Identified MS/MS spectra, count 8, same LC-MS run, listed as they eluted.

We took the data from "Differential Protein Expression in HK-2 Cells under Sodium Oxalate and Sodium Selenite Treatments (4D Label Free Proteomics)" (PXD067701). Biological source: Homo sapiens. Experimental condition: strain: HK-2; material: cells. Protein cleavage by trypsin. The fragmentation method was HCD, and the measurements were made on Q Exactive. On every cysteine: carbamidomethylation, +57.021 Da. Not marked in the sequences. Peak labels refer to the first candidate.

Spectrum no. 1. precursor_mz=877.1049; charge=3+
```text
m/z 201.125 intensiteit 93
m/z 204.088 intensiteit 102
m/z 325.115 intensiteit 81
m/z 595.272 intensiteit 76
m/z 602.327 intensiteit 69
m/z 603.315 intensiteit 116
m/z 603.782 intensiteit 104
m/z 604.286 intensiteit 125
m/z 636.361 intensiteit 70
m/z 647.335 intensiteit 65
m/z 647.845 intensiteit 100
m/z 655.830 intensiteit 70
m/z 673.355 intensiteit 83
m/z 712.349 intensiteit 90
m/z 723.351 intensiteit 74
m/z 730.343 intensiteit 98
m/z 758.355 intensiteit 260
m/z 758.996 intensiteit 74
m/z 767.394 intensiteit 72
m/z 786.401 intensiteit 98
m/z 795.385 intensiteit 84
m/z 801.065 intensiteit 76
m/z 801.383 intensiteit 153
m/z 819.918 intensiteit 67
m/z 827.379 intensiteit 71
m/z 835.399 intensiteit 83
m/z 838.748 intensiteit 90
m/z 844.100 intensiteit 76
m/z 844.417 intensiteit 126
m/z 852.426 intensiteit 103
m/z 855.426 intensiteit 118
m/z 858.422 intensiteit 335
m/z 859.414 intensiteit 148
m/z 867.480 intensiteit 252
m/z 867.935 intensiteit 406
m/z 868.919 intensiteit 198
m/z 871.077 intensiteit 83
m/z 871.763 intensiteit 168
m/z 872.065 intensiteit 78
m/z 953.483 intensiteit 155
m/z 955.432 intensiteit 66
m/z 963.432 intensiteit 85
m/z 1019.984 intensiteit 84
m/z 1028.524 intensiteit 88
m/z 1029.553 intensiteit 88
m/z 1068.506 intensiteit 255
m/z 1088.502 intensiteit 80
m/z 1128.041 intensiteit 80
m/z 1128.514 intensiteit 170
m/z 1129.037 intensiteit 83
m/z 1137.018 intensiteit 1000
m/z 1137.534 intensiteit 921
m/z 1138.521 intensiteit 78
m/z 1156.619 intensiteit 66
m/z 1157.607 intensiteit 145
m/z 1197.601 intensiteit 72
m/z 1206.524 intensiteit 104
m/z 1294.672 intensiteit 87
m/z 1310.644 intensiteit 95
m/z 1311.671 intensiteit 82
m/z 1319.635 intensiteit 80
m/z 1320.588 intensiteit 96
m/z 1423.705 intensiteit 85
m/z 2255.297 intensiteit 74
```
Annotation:
y20^2+ 1137.018
y20^3+ 758.355
y10 1068.506
y20-NH3^2+ 1128.514
y9 953.483
b10^2+ 13C 604.286
b10 1206.524
b10^2+ 603.782
y8 852.426
y12 1310.644
a2 201.125
y22^3+ 838.748
y13 1423.705
y18^2+ 1019.984
b7 835.399
prec-H2O^3+ 871.077
b11 1319.635
y20-H2O^2+ 1128.041
y19^2+ 1088.502
y12^2+ 655.830
y6 636.361
Best match: DLKPHEDQQDINKDTSESTTTVK
Certainty: 90%
Lower-ranked matches: none

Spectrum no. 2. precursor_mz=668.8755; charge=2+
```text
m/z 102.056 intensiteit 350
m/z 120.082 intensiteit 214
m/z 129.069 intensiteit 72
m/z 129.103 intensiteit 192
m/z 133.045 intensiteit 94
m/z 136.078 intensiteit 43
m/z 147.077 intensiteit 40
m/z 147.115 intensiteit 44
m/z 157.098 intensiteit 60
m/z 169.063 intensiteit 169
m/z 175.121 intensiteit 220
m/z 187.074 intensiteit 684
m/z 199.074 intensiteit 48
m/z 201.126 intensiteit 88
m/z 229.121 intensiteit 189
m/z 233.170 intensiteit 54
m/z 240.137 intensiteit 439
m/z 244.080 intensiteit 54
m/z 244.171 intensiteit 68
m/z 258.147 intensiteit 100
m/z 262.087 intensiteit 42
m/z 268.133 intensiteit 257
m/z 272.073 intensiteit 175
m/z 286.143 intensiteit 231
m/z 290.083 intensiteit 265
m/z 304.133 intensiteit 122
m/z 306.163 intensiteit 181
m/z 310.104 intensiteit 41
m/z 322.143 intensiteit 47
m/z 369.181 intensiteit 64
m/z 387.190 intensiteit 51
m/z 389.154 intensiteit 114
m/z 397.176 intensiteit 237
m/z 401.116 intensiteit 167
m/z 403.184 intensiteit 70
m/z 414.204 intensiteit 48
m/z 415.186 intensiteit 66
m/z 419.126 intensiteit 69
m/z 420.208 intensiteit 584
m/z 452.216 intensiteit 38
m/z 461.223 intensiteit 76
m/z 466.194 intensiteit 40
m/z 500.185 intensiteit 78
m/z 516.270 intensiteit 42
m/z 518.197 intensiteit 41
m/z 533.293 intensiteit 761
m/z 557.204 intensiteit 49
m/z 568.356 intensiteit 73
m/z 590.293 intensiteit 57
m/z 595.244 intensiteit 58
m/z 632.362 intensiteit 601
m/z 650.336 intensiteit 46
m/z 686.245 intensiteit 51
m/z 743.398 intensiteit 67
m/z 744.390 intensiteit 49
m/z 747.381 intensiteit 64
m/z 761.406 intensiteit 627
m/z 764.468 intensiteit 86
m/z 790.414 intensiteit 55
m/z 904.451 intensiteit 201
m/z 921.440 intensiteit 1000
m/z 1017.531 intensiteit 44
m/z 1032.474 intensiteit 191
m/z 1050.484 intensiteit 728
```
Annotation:
b2-H2O 240.137
Imm-E 102.056
y1-H2O 129.103
b2 258.147
y8 764.468
y6 568.356
y2 244.171
b3-H2O 369.181
b3 387.190
y1 147.115
Best match: KEEWPVPGVAPK
Certainty: 90%
Lower-ranked matches: none
Looks chimeric with: EGVECEVINMR (2+), giving y1 175.121, b2 187.074, b3 286.143, y2 306.163, b4 415.186, y3 420.208, y4 533.293, y5 632.362, y6 761.406, y7 921.440, y8 1050.484

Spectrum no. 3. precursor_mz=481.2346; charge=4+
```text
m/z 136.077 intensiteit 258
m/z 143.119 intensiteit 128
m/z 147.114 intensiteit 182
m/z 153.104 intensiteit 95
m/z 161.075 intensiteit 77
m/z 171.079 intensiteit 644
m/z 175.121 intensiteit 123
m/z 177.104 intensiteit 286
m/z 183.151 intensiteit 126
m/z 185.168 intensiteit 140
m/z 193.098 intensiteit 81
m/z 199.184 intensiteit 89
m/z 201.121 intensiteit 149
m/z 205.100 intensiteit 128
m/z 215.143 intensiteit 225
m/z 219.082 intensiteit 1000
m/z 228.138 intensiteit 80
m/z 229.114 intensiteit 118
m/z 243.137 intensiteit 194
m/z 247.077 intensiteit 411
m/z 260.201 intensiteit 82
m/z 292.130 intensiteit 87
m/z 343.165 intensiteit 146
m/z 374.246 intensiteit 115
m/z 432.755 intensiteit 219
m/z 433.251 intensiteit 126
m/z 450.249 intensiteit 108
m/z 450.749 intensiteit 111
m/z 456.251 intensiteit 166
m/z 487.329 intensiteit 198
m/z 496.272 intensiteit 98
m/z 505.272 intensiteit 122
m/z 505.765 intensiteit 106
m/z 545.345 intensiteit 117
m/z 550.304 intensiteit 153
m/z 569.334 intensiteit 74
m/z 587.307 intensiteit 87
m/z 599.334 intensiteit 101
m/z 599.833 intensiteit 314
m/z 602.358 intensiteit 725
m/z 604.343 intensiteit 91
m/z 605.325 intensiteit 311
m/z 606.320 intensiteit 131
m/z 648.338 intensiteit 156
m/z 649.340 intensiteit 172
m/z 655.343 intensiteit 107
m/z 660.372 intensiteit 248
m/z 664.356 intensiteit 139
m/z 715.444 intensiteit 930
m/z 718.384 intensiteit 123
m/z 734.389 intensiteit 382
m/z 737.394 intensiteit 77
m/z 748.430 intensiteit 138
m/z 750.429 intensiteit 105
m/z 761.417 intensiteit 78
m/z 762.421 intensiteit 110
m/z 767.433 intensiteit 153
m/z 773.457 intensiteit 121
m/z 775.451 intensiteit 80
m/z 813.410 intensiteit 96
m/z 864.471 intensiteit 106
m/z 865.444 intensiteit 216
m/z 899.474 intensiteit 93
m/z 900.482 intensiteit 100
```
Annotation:
y5 605.325
a2 177.104
Imm-Y 136.077
y1 147.114
b2 205.100
y9^2+ 505.272
y5-H2O 587.307
Best match: GFVGYMEESGFLPHSHK
Certainty: 90%
Lower-ranked matches: none

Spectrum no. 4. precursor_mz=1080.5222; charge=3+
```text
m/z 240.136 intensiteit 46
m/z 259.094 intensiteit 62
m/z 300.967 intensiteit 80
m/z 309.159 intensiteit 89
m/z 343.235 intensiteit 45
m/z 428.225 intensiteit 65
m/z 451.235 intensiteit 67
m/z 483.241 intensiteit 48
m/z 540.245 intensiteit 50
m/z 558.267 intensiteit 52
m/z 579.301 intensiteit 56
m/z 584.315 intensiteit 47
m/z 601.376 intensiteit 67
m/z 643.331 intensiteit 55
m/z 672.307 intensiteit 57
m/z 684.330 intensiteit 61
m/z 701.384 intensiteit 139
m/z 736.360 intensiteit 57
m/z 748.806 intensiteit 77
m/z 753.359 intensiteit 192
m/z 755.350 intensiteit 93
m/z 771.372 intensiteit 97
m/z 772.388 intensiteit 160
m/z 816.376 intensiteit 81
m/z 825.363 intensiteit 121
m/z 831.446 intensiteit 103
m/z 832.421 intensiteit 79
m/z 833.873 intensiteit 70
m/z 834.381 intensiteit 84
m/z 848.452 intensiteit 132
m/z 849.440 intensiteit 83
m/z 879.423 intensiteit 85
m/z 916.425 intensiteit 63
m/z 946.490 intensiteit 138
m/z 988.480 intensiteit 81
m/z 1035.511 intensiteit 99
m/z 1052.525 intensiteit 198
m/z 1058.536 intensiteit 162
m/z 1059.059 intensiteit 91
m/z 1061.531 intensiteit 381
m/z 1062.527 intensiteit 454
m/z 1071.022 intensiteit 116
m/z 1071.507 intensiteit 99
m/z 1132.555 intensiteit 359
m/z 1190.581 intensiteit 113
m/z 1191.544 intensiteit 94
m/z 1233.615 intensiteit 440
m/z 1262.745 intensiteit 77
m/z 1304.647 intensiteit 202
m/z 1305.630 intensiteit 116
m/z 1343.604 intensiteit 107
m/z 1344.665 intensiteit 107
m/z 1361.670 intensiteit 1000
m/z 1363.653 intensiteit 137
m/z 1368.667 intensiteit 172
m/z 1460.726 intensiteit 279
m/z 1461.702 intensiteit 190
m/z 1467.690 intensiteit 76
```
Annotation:
y13 1361.670
y9 13C 1062.527
y11 1233.615
y9 1061.531
y10 1132.555
y14 1460.726
y12 1304.647
y8 946.490
b15-NH3^2+ 825.363
y13-NH3 1344.665
y7 831.446
b15^2+ 13C 834.381
b13^2+ 748.806
b28-H2O^2+ 1467.690
b15^2+ 833.873
y5 601.376
int EE 259.094
y10-NH3^2+ 558.267
b2-H2O 240.136
Best match: EKNTSSETTMEEELGLVGATADDTEAELIR
Certainty: 90%
Lower-ranked matches: none

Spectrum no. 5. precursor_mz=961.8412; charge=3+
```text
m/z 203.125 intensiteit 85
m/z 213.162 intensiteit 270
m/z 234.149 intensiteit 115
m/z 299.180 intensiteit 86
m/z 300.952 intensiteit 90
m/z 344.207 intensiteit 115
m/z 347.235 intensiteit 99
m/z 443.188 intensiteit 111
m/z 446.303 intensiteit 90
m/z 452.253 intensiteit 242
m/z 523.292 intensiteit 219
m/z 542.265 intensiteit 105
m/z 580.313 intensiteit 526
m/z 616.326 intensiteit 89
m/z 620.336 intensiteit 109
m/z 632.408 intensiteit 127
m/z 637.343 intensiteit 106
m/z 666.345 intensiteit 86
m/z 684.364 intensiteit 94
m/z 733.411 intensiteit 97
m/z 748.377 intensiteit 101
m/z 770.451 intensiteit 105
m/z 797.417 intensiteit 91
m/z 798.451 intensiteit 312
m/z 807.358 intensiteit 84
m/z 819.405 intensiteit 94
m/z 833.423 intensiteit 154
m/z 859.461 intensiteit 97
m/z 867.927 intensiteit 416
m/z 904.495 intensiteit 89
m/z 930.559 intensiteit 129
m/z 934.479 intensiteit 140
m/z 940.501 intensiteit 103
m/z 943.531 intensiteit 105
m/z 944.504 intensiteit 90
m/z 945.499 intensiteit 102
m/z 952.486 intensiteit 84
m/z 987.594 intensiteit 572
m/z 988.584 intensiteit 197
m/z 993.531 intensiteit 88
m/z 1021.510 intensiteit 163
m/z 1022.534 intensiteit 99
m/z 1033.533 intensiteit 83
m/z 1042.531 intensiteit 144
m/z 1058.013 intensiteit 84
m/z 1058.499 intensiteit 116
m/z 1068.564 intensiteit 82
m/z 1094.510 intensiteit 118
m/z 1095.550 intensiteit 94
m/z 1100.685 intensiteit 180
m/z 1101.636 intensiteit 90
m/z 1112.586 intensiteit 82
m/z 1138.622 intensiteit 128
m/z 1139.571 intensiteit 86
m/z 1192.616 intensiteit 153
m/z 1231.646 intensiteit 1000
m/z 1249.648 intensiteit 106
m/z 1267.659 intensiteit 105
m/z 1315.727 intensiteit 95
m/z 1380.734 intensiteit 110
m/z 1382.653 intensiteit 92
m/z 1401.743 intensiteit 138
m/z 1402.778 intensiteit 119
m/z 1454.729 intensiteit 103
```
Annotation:
y10 987.594
y11 1100.685
y9 930.559
y6 632.408
y2 234.149
y3 347.235
b14 1382.653
y4 446.303
Best match: DSSPLCMAGVHAGVVSNTLGGQISVVISK
Certainty: 90%
Lower-ranked matches: none

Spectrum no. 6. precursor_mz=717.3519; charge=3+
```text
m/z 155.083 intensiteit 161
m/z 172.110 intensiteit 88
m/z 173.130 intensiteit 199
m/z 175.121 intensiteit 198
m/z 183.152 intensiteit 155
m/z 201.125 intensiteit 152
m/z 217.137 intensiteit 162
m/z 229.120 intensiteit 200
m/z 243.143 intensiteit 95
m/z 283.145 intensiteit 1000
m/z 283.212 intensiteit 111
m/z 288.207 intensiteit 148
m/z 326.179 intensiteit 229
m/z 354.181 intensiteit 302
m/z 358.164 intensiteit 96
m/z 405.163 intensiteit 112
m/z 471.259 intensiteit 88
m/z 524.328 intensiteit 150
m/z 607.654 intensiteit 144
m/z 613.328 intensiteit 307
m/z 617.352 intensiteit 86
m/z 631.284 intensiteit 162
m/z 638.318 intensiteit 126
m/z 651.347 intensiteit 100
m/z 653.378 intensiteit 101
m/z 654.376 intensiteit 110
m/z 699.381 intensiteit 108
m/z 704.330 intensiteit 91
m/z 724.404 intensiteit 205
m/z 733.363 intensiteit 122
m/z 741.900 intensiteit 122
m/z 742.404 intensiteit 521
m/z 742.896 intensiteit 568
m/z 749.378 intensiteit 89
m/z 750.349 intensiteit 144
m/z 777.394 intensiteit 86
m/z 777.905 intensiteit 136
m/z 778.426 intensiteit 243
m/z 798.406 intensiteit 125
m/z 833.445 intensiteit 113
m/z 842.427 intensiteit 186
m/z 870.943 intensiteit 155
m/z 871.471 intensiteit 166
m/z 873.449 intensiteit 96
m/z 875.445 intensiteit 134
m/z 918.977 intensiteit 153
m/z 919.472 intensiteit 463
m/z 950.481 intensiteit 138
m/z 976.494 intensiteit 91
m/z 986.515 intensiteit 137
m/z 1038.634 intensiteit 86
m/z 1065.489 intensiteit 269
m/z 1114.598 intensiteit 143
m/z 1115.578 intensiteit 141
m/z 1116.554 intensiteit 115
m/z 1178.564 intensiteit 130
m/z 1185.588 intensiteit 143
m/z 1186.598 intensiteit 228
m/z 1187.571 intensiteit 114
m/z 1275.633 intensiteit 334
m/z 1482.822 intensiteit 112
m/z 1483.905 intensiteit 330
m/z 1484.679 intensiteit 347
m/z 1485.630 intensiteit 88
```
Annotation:
y11 1275.633
y9 1065.489
b2 229.120
b5 631.284
a2 201.125
y6 750.349
y8 950.481
y10 1178.564
y11^2+ 638.318
b3 358.164
Best match: VEELCPFPLDSLQQEMSK
Certainty: 90%
Lower-ranked matches: none

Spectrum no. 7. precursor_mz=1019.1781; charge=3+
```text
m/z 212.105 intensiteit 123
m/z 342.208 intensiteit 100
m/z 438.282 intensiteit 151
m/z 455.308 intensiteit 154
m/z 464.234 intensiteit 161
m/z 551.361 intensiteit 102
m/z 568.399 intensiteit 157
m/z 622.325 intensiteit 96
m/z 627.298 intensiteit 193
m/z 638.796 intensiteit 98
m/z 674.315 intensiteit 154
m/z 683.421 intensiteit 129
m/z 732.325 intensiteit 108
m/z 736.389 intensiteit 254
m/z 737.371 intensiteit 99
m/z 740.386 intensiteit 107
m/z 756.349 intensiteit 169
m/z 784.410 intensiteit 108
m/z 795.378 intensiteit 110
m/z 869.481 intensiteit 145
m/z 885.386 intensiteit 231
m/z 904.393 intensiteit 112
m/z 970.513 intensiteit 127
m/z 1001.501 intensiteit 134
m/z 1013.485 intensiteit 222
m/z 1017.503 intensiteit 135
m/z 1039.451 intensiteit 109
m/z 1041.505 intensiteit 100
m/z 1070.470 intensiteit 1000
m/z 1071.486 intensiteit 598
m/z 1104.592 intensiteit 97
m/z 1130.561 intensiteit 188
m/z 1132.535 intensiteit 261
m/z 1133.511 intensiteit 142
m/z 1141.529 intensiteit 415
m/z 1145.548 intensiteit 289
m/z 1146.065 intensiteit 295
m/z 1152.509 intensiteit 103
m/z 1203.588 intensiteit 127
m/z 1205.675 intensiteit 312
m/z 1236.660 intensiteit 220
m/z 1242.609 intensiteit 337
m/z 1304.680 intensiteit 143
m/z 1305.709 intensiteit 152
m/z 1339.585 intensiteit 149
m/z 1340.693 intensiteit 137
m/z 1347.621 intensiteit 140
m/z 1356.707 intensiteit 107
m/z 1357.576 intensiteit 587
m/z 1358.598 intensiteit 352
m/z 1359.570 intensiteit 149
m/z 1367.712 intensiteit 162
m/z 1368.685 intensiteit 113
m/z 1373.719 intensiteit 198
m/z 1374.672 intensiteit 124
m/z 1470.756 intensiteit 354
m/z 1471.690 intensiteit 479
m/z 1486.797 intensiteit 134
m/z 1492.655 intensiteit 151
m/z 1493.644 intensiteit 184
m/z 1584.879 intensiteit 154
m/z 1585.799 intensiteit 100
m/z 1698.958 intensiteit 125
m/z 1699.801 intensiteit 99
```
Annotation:
y9 1070.470
y12 1357.576
b13^2+ 736.389
y7 885.386
y5 627.298
b10 1130.561
y6 756.349
y4 464.234
b4 455.308
b4-NH3 438.282
y12-H2O 1339.585
b8 869.481
b6 683.421
b9 970.513
b14-NH3^2+ 784.410
b12 1356.707
b5-NH3 551.361
b6^2+ 342.208
b11^2+ 622.325
Best match: KQVVIDGETCLLDILDTAGQEEYSAMR selected as M+1
Certainty: 90%
Lower-ranked matches: none

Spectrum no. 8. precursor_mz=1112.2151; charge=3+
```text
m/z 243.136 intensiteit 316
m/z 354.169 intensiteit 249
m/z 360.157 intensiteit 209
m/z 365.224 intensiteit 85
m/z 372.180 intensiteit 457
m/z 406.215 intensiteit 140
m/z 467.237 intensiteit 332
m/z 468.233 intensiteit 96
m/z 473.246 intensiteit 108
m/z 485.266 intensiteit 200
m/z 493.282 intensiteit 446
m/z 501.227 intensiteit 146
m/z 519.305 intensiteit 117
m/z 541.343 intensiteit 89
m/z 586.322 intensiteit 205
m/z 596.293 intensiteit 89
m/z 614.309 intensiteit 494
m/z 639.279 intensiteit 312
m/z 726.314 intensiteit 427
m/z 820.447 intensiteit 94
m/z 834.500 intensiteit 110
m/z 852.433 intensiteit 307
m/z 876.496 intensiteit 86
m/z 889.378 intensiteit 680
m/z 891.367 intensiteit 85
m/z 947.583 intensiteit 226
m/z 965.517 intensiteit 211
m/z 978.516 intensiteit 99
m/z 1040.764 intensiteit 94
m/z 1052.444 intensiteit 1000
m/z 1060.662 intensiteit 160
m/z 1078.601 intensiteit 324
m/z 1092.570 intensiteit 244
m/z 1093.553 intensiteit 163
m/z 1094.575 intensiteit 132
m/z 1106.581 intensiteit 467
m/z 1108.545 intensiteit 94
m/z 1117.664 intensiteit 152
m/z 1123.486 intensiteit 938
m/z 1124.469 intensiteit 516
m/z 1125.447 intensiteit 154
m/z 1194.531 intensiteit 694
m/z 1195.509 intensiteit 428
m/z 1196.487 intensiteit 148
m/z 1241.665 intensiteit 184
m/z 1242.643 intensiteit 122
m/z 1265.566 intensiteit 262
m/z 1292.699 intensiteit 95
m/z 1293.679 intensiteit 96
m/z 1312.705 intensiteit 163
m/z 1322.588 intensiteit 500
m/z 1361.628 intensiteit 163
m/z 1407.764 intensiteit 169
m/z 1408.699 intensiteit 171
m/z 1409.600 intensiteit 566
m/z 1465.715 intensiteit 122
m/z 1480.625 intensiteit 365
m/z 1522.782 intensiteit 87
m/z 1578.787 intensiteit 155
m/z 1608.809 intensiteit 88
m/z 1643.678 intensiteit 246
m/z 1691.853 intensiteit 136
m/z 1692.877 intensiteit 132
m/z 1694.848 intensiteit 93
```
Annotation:
y8 1052.444
y9 1123.486
y10 1194.531
y7 889.378
y13 1409.600
y12 1322.588
b5 614.309
b10 1106.581
b3 372.180
int PGPLQ 493.282
y6 726.314
y14 1480.625
y3 467.237
b2 243.136
y5 639.279
y11 1265.566
b3-H2O 354.169
y15 1643.678
int PFD 360.157
b4 485.266
b14 1578.787
b13 1465.715
int PFDL 473.246
b9 978.516
b5-H2O 596.293
int PGPL 365.224
Best match: ELELEPGPLQPFDLLYASGAAAYYSGDYER
Certainty: 99%
Lower-ranked matches: none